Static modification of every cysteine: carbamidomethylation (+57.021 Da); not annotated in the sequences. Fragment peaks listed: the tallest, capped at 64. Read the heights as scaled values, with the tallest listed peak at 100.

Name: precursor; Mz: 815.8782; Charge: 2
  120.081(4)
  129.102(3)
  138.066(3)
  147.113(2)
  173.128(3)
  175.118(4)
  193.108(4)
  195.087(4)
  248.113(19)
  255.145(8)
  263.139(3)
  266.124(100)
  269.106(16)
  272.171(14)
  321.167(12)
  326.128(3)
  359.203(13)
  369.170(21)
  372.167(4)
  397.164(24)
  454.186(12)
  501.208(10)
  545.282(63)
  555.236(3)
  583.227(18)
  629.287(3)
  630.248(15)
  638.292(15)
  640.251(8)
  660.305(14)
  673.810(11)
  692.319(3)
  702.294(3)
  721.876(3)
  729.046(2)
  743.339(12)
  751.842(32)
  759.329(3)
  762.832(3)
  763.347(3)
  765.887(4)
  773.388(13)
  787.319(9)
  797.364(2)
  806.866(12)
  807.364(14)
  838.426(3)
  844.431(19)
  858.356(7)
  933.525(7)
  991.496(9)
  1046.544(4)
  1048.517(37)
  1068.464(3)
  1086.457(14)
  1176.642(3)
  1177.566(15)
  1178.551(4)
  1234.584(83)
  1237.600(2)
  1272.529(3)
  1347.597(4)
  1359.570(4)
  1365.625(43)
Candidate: AGHMGEGFALDWSPR (firm, 99%)
Modified residues: none
Monoisotopic mass: 1629.7358 Da
Intensity explained: 83%
Bonds covered: 13 of 14
Observed mass: 1629.742 Da
Marked peaks: [(266.124, "b3"), (1234.584, "y11"), (545.282, "y4"), (1365.625, "y12"), (1048.517, "y9"), (751.842, "y13^2+"), (397.164, "b4"), (369.170, "a4"), (844.431, "y7"), (248.113, "b3-H2O"), (583.227, "b6"), (269.106, "HM internal"), (1177.566, "y10"), (660.305, "y5"), (1086.457, "b11"), (272.171, "y2"), (807.364, "precursor-NH3^2+"), (773.388, "y6"), (359.203, "y3"), (806.866, "precursor-H2O^2+"), (454.186, "b5"), (743.339, "y13-NH3^2+"), (991.496, "y8"), (787.319, "b8"), (255.145, "y2-NH3"), (640.251, "b7"), (858.356, "b9"), (175.118, "y1"), (1359.570, "b13"), (120.081, "F immonium"), (195.087, "GH internal"), (1347.597, "y12-H2O"), (555.236, "a6"), (1272.529, "b12"), (326.128, "GHM internal"), (1068.464, "b11-H2O")]

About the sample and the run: The sample comes from Homo sapiens. Recorded for this sample: strain: K562; treatment: none (nuclear proteome); extract: nuclear extract, FASP digest; method: label-free, SAX fractionation; fraction: SAX pH 5. Fragmentation: HCD.